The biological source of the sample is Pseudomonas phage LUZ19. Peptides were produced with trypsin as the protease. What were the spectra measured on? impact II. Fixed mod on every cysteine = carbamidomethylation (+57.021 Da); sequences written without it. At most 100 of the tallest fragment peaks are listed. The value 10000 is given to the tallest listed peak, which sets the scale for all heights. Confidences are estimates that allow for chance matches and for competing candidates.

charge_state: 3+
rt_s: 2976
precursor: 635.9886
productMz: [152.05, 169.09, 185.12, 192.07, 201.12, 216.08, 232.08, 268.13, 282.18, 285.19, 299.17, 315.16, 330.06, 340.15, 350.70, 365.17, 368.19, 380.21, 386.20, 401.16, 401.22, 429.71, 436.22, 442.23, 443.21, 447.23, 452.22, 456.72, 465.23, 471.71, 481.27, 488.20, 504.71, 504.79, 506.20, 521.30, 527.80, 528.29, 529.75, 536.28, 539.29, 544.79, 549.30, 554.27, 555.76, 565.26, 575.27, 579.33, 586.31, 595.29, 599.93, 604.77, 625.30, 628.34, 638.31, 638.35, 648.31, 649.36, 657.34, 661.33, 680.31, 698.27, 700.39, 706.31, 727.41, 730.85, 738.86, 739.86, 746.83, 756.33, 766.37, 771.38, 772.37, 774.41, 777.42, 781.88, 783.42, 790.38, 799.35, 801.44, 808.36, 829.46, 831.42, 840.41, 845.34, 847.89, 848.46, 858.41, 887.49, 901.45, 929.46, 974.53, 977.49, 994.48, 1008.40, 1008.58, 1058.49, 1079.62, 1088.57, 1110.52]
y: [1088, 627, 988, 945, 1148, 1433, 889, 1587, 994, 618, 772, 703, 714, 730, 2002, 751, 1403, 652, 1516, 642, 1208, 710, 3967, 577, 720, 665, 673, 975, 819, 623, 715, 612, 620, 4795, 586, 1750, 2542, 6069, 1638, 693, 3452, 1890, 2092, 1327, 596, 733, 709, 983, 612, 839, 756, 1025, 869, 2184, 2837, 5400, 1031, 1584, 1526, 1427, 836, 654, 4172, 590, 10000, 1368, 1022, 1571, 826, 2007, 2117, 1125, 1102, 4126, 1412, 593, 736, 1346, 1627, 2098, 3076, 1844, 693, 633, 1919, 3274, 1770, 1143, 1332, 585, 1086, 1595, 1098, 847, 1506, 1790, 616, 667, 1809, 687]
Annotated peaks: y9 (848.46), y5 (521.30), b11^2 (529.75), y7 (649.36), b6 (657.34), b8^2 (386.20), y8 (777.42), b9 (858.41), b8 (771.38), y10 (977.49), b10 (929.46), b10-17^2 (456.72), y14^2 (625.30), b10^2 (465.23), b12^2 (565.26), b9^2 (429.71), y9-17 (831.42), b9-18 (840.41), y3-18 (285.19), b11 (1058.49), b5 (586.31)
Peptide matches:
1. RQGMLAGGSAEAQAGAFGVK (prob. 90%)
Precursor error: -4.6 ppm
Intensity explained: 15%
Bonds covered: 9 of 19
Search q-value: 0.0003
Order not shown by the fragments: R1-L5, A14-G15, A16-K20